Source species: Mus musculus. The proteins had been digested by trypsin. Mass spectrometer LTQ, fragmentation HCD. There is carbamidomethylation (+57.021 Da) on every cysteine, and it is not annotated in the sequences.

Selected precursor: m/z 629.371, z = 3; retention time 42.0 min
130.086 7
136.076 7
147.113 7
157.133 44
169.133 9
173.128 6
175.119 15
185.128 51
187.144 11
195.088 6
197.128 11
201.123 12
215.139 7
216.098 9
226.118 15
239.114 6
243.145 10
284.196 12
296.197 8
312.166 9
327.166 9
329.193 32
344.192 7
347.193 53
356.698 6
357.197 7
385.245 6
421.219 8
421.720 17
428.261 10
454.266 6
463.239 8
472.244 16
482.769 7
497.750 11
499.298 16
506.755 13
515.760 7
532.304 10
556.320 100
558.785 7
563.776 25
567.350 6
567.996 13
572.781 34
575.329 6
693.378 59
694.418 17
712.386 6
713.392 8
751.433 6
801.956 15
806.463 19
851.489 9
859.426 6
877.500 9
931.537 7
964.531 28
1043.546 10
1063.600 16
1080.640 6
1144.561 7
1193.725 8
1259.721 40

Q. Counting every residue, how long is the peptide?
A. Its length is 19 residues.

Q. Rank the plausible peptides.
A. ALVTNKPVVSALHGAVPGR (confident)

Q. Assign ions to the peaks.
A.
556.320	y6+
693.378	y7+
347.193	y7++
185.128	b2+
157.133	a2+
1259.721	y13+
329.193	y3+
964.531	y10+
806.463	y8+
499.298	y5+
1063.600	y11+
801.956	y16++
175.119	y1+
567.996	y17+++
201.123	internal-VT
284.196	b3+
197.128	internal-PV
428.261	y4+
243.145	internal-NK
532.304	y11++
851.489	y17++
312.166	y3-NH3+
877.500	y9+
216.098	internal-TN
169.133	internal-PV-CO
1193.725	b12+
296.197	internal-PVV
482.769	y10++
344.192	internal-TNK
173.128	internal-VT-CO
385.245	b4+
454.266	internal-PVVSA
567.350	internal-PVVSAL
195.088	internal-HG
751.433	y15++
1080.640	b11+